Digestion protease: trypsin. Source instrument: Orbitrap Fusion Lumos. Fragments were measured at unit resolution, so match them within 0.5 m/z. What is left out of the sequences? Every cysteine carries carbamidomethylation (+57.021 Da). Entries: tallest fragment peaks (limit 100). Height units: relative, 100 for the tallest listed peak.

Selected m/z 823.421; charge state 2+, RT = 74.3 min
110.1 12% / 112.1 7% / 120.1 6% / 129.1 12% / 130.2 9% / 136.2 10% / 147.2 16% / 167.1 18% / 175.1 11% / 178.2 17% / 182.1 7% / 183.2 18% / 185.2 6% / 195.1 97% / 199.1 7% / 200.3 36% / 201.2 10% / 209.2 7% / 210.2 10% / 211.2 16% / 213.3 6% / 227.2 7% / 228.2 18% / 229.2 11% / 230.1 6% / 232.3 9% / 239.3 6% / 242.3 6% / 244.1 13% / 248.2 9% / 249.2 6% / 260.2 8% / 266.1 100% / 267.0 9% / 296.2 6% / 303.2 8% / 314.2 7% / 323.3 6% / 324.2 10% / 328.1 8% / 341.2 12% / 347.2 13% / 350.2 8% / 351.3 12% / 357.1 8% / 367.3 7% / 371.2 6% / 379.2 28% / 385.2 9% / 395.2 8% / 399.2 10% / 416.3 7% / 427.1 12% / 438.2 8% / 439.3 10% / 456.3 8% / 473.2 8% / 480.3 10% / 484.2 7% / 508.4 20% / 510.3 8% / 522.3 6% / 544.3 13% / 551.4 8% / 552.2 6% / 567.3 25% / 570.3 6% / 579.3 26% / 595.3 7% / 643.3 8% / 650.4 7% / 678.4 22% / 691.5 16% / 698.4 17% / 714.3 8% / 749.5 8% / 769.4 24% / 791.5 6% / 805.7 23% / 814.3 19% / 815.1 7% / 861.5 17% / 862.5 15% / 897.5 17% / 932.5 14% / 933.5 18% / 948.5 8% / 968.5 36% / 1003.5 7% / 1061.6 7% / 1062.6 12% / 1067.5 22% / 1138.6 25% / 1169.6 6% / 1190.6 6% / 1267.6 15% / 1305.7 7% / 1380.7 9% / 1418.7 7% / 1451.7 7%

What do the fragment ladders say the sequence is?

Precursor m/z 823.421, charge 2+, neutral mass 1644.827 Da.

y series (read from the C-terminus; start 19.018, water plus a proton):
y1 147.2: +128.2 = K/Q
y2 260.2: +113.0 = L/I
y3 347.2: +87.0 = S
y4 510.3: +163.1 = Y
y5 567.3: +57.0 = G
y6 698.4: +131.1 = M
y7 769.4: +71.0 = A
y8 897.5: +128.1 = K/Q
y9 968.5: +71.0 = A
y10 1067.5: +99.0 = V
y11 1138.6: +71.1 = A
y12 1267.6: +129.0 = E
y13 1380.7: +113.1 = L/I
y14 1451.7: +71.0 = A
Last y -> MH+ (whole peptide): 194.1 = a gap, perhaps G + H, or P + P

b ladder, read from the N-terminal end, beginning with a proton (1.007):
b2 195.1: +194.1 = a gap, perhaps G + H, or P + P
b3 266.1: +71.0 = A
b4 379.2: +113.1 = L/I
b5 508.4: +129.2 = E
b6 579.3: +70.9 = A
b7 678.4: +99.1 = V
b8 749.5: +71.1 = A
b10 948.5: +199.0 = a gap, perhaps A + K/Q

Sequence with mass gaps: <gap 194.1>ALEAVA(K/Q)AMGYSL(K/Q). Each L may be isoleucine.

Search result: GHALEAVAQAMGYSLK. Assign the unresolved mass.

- GH: calculated 194.080, observed 194.1
Total: 1644.829 Da calculated, 1644.827 Da from the precursor.

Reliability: 99%
Ion assignments:
110.1 → Imm-H
129.1 → y(1)-H2O
136.2 → Imm-Y
147.2 → y(1)
167.1 → a(2)
195.1 → b(2)
242.3 → y(2)-H2O
248.2 → b(3)-H2O
260.2 → y(2)
266.1 → b(3)
347.2 → y(3)
351.3 → a(4)
379.2 → b(4)
439.3 → b(9)^2
480.3 → a(5)
508.4 → b(5)
510.3 → y(4)
551.4 → a(6)
567.3 → y(5)
579.3 → b(6)
650.4 → a(7)
678.4 → b(7)
698.4 → y(6)
749.5 → b(8)
769.4 → y(7)
814.3 → prec-H2O^2
897.5 → y(8)
948.5 → b(10)
968.5 → y(9)
1061.6 → b(11)-H2O
1062.6 → b(11)-NH3
1067.5 → y(10)
1138.6 → y(11)
1267.6 → y(12)
1380.7 → y(13)
1451.7 → y(14)